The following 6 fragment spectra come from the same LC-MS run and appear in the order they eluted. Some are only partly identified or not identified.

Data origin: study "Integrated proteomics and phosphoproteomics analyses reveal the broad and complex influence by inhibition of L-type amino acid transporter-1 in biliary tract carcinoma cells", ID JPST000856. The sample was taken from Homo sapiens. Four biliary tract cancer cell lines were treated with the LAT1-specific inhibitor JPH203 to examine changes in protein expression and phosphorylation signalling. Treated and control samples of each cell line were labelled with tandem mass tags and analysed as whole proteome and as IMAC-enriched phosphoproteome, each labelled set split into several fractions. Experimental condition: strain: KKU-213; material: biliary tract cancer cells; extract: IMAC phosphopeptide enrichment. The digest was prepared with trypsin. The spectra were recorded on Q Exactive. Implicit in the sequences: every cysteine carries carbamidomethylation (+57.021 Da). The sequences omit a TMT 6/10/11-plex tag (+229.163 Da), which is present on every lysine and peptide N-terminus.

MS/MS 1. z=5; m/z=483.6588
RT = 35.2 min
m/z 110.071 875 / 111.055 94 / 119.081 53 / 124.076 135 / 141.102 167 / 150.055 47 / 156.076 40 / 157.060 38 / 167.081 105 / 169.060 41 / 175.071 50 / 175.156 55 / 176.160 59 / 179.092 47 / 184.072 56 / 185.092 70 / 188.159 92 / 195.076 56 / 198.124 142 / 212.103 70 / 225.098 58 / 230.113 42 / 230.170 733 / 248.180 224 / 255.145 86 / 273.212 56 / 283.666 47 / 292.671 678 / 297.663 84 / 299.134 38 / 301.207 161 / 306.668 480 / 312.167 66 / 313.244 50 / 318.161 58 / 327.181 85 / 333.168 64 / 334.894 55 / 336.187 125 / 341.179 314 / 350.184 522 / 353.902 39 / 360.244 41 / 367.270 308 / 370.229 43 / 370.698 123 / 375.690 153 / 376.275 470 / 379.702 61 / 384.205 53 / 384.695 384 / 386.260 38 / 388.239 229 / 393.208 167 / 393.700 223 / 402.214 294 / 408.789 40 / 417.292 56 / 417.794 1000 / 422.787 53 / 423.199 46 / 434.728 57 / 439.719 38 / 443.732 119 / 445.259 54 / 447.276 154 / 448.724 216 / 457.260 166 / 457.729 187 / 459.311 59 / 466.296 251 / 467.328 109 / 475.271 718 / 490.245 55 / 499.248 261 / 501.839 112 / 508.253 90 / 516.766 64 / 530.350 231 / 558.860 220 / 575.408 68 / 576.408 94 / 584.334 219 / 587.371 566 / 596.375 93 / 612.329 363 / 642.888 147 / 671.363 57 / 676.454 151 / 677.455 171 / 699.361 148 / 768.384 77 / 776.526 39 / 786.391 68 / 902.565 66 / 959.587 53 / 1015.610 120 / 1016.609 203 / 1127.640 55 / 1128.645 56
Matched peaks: 376.28 y(1) +K, 367.27 y(2)++ +K, 417.79 y(3)++ +T, 467.33 y(4)++ +V, 301.21 b(1) +A, 388.24 b(2) +S, 475.27 b(3) +S, 612.33 b(4) +H, 306.67 b(4)++, 699.36 b(5) +S, 350.18 b(5)++, 786.39 b(6) +S, 393.70 b(6)++, 457.73 b(7)++ +Q, 508.25 b(8)++ +T, 408.79 y(3)-H2O++, 501.84 y(5)-H3PO4++, 530.35 y(6)-H3PO4++, 558.86 y(7)-H3PO4++, 587.37 y(8)-H3PO4++, 370.23 b(2)-H2O, 457.26 b(3)-H2O, 297.66 b(4)-H2O++, 341.18 b(5)-H2O++, 768.38 b(6)-H2O, 384.70 b(6)-H2O++, 448.72 b(7)-H2O++, 499.25 b(8)-H2O++, 273.21 a(1), 360.24 a(2), 447.28 a(3), 584.33 a(4), 671.36 a(5), 157.06 int SS-H2O, 175.07 int SS, 212.10 int QT-H2O, 225.10 int SH, 230.11 int QT, 459.31 int TK, 110.07 imm. H, 230.17 whole tag
Leading candidate: ASSHSSQTQGGGS[Phospho]VTKK 95%
PTMs: phosphorylation on S13
Elemental formula: C89[13C]12H172N26[15N]3O36P
Matched intensity: 64%
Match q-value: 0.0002
Residues the ladder does not order: Q9-S13

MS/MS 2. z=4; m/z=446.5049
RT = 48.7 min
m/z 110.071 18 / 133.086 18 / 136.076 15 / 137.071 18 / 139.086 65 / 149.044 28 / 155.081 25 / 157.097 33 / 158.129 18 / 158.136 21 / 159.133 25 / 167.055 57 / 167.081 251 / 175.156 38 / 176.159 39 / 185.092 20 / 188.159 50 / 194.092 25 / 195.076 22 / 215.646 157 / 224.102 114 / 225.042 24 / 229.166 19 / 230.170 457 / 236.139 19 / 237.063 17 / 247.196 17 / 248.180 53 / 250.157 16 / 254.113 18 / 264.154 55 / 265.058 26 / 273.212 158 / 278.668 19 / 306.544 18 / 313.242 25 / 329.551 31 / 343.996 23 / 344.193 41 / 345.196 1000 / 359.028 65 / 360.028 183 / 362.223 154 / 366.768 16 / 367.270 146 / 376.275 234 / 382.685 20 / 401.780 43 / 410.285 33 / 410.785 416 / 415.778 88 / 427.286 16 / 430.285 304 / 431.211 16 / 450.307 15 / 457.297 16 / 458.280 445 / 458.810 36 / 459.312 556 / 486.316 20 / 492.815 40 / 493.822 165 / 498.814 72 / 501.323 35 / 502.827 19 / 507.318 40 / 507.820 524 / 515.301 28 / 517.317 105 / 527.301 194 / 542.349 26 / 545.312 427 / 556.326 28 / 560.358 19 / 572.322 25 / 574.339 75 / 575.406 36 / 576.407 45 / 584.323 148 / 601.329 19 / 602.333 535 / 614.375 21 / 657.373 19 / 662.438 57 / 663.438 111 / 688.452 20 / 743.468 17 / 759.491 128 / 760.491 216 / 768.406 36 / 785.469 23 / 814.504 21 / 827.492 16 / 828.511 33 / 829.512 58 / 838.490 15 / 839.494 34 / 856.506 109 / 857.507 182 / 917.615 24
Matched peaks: 376.28 y(1) +K, 367.27 y(2)++ +K, 410.79 y(3)++ +S, 917.62 y(4) +P, 459.31 y(4)++, 306.54 y(4)+++, 345.20 b(1) +D, 458.28 b(2) +I, 545.31 b(3) +S, 602.33 b(4) +G, 401.78 y(3)-H2O++, 450.31 y(4)-H2O++, 493.82 y(5)-H3PO4++, 542.35 y(6)-H3PO4++, 614.38 y(8)-H3PO4++, 527.30 b(3)-H2O, 584.32 b(4)-H2O, 768.41 b(6)-H3PO4, 430.29 a(2), 517.32 a(3), 574.34 a(4), 155.08 int GP, 157.10 int PS-CO, 167.08 int PS-H2O, 185.09 int PS, 237.06 int PS[Phospho]-CO, 265.06 int PS[Phospho], 230.17 whole tag
Leading candidate: DISGPS[Phospho]PSKK 98%
PTMs: phosphorylation on S6
Elemental formula: C67[13C]12H135N15[15N]3O25P
Matched intensity: 60%
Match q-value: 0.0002
Residues the ladder does not order: P5-S6

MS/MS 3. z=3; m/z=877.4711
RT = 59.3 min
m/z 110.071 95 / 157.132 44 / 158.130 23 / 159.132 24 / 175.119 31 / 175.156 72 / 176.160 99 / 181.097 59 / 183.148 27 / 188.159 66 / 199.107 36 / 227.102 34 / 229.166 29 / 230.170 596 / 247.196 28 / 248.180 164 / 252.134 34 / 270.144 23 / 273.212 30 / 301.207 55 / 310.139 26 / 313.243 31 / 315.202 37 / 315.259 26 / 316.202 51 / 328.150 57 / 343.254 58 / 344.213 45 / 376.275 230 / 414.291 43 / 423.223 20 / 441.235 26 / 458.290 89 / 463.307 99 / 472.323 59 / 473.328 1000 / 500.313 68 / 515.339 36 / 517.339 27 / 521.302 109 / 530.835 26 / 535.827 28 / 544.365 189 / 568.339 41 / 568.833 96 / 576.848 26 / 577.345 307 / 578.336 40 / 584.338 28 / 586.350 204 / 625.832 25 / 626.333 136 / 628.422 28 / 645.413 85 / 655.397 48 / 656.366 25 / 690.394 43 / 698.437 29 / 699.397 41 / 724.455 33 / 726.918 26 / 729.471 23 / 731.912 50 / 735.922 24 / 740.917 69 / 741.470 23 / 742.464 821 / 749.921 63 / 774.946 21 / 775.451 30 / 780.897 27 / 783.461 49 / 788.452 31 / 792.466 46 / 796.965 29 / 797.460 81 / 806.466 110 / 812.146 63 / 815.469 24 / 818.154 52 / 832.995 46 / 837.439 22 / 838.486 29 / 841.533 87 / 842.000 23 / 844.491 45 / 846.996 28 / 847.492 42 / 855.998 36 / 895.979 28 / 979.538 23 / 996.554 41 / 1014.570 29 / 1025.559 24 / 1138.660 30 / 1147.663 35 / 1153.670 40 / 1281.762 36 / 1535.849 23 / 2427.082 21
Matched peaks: 376.28 y(1) +K, 473.33 y(2) +P, 544.37 y(3) +A, 645.41 y(4) +T, 742.46 y(5) +P, 841.53 y(6) +V, 1281.76 y(10), 344.21 b(1) +N, 500.31 b(2) +R, 724.46 y(5)-H2O, 584.34 y(9)-NH3++, 656.37 b(4)-H3PO4, 535.83 b(6)-H3PO4++, 626.33 b(7)-H3PO4++, 895.98 b(12)-H3PO4++, 472.32 a(2), 252.13 int PTA-H2O, 270.14 int PTA, 310.14 int PET-H2O, 328.15 int PET, 441.24 int PETL, 230.17 whole tag
Leading candidate: NRS[Phospho]SGKT[Phospho]PETLVPTAPK 45% / NRSS[Phospho]GKT[Phospho]PETLVPTAPK 30% / NRS[Phospho]SGKTPET[Phospho]LVPTAPK 10% / NRSS[Phospho]GKTPET[Phospho]LVPTAPK 5%
These differ only in where the modification sits.

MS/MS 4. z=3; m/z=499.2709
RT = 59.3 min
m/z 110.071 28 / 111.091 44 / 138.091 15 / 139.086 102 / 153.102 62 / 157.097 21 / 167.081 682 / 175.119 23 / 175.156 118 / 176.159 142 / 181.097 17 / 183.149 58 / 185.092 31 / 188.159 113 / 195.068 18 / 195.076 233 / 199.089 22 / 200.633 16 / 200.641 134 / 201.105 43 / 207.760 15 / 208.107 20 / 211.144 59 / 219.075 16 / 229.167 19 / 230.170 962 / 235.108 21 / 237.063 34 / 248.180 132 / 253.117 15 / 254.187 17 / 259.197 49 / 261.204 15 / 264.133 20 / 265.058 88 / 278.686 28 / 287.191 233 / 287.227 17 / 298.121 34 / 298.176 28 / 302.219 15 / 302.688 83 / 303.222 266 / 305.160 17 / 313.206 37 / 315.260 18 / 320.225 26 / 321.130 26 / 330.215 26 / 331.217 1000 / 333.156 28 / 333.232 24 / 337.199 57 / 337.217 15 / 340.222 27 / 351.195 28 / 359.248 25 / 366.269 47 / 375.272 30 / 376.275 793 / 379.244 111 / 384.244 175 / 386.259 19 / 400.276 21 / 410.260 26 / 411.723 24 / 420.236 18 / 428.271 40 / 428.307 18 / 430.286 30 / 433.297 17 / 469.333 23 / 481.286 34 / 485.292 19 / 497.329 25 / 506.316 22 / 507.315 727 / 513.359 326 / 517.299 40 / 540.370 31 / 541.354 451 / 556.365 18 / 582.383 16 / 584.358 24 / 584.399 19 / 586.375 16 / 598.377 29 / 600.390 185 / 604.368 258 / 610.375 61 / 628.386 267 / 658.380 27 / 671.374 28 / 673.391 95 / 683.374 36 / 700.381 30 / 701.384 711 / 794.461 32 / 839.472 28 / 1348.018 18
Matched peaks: 376.28 y(1) +K, 507.32 y(2) +M, 604.37 y(3) +P, 302.69 y(3)++, 331.22 b(1) +T, 428.27 b(2) +P, 541.35 b(3) +L, 628.39 b(4) +S, 359.25 y(1)-NH3, 673.39 y(4)-H3PO4, 337.20 y(4)-H3PO4++, 410.26 b(2)-H2O, 610.38 b(4)-H2O, 794.46 b(6)-H3PO4, 303.22 a(1), 400.28 a(2), 513.36 a(3), 600.39 a(4), 157.10 int SP-CO, 167.08 int SP-H2O, 183.15 int PL-CO, 185.09 int SP, 211.14 int PL, 237.06 int PS[Phospho]-CO, 265.06 int PS[Phospho], 298.18 int PLS, 230.17 whole tag
Leading candidate: TPLSPS[Phospho]PMK 99%
PTMs: phosphorylation on S6
Elemental formula: C58[13C]8H113N12[15N]2O20PS
Matched intensity: 64%
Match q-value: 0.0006
Residues the ladder does not order: P5-S6

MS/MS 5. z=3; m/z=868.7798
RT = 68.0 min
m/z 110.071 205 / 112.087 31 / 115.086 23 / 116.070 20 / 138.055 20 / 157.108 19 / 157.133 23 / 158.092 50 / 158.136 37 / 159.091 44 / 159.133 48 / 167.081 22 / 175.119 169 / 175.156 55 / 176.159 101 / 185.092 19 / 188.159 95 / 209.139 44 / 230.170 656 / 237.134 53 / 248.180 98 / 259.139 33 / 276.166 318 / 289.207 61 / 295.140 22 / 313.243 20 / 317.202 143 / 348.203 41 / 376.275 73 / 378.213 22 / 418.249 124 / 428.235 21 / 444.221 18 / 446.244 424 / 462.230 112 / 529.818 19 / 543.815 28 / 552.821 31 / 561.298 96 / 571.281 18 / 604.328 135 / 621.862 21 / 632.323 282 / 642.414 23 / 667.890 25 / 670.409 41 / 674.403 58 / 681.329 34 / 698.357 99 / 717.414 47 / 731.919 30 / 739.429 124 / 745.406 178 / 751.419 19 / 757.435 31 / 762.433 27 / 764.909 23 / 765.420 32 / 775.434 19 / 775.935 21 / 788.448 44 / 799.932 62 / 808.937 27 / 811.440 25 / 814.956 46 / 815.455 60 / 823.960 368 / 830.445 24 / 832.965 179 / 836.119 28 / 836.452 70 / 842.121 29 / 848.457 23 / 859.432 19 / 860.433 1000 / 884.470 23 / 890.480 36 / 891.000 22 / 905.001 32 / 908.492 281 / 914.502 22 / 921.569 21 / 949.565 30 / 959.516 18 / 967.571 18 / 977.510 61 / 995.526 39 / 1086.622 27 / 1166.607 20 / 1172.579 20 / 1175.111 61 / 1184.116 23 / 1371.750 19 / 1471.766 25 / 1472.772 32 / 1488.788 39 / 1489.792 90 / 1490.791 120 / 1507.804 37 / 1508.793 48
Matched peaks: 175.12 y(1) +R, 276.17 y(2) +T, 462.23 y(4) +GE, 561.30 y(5) +V, 698.36 y(6) +H, 811.44 y(7) +L, 908.49 y(8) +P, 317.20 b(1) +S, 446.24 b(2) +E, 632.32 b(3) +W, 745.41 b(4) +L, 860.43 b(5) +D, 1172.58 b(8) +PSQ, 765.42 b(9)++ +K, 157.11 y(1)-H2O, 158.09 y(1)-NH3, 259.14 y(2)-NH3, 444.22 y(4)-H2O, 681.33 y(6)-NH3, 890.48 y(8)-H2O, 977.51 y(9)-H3PO4, 667.89 y(10)-H3PO4++, 731.92 y(11)-H3PO4++, 775.43 y(12)-H3PO4++, 823.96 y(13)-H3PO4++, 428.24 b(2)-H2O, 799.93 b(10)-H3PO4++, 848.46 b(11)-H3PO4++, 905.00 b(12)-H3PO4++, 289.21 a(1), 418.25 a(2), 604.33 a(3), 717.41 a(4), 836.12 precursor-H3PO4+++, 167.08 int PS-H2O, 185.09 int PS, 209.14 int HV-CO, 237.13 int HV, 348.20 int PLH, 670.41 int PSQK, 110.07 imm. H, 112.09 imm. R-NH3, 159.09 imm. W, 230.17 whole tag, 775.94 y(12)-H3PO4++ isotope, 836.45 precursor-H3PO4+++ isotope
Leading candidate: SEWLDPSQKS[Phospho]PLHVGETR 99%
PTMs: phosphorylation on S10
Elemental formula: C106[13C]8H181N28[15N]2O37P
Matched intensity: 72%
Residues the ladder does not order: P6-Q8, G15-E16

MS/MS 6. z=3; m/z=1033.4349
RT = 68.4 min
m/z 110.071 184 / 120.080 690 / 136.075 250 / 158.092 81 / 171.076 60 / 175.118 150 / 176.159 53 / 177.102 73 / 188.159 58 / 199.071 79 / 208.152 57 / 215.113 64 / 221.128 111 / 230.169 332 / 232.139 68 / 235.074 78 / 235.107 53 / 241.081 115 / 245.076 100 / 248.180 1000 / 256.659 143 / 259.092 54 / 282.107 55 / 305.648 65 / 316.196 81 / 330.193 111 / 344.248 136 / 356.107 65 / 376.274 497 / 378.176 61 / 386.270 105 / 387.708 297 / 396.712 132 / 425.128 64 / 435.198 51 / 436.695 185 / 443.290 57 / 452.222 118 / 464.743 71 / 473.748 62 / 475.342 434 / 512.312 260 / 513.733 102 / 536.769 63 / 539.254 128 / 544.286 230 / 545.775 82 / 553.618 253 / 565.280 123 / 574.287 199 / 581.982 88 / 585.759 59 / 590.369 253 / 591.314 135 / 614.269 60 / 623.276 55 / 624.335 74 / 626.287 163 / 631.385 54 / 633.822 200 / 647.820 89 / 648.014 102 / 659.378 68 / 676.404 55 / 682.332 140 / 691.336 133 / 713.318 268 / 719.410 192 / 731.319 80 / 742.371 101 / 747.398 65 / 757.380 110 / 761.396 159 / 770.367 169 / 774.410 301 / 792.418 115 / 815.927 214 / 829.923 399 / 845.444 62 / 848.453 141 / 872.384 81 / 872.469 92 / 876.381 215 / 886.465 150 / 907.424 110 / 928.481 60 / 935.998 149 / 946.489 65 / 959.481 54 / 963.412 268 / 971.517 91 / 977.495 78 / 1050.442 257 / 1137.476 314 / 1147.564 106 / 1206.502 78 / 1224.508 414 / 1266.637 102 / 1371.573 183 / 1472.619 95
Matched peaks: 175.12 y(1) +R, 232.14 y(2) +G, 452.22 y(4) +GY, 539.25 y(5) +S, 626.29 y(6) +S, 713.32 y(7) +S, 876.38 y(8) +Y, 963.41 y(9) +S, 1050.44 y(10) +S, 1137.48 y(11) +S, 1224.51 y(12) +S, 1371.57 y(13) +F, 1472.62 y(14) +T, 386.27 b(1) +R, 443.29 b(2) +G, 305.65 b(3)++ +S[Phospho], 872.38 b(5) +FD, 436.70 b(5)++, 623.28 b(10)++, 158.09 y(1)-NH3, 215.11 y(2)-NH3, 378.18 y(3)-NH3, 435.20 y(4)-NH3, 1206.50 y(12)-H2O, 512.31 b(3)-H3PO4, 256.66 b(3)-H3PO4++, 659.38 b(4)-H3PO4, 330.19 b(4)-H3PO4++, 774.41 b(5)-H3PO4, 387.71 b(5)-H3PO4++, 845.44 b(6)-H3PO4, 946.49 b(7)-H3PO4, 473.75 b(7)-H3PO4++, 513.73 b(7)-H2O++, 545.78 b(9)-H3PO4++, 585.76 b(9)-H2O++, 1147.56 b(10)-H3PO4, 574.29 b(10)-H3PO4++, 614.27 b(10)-H2O++, 647.82 b(11)-H3PO4++, 691.34 b(12)-H3PO4++, 731.32 b(12)-H2O++, 235.07 int SM[Oxidation], 235.11 int FS, 120.08 imm. F, 136.08 imm. Y, 230.17 whole tag
Leading candidate: RGS[Phospho]FDATGSGFSM[Oxidation]TFSSSSYSSSGYGR 99%
PTMs: phosphorylation on S3 and oxidation on M13
Elemental formula: C125[13C]4H190N34[15N]O50PS
Matched intensity: 48%
Residues the ladder does not order: F4-D5, A6-G10, F11-M13, G24-Y25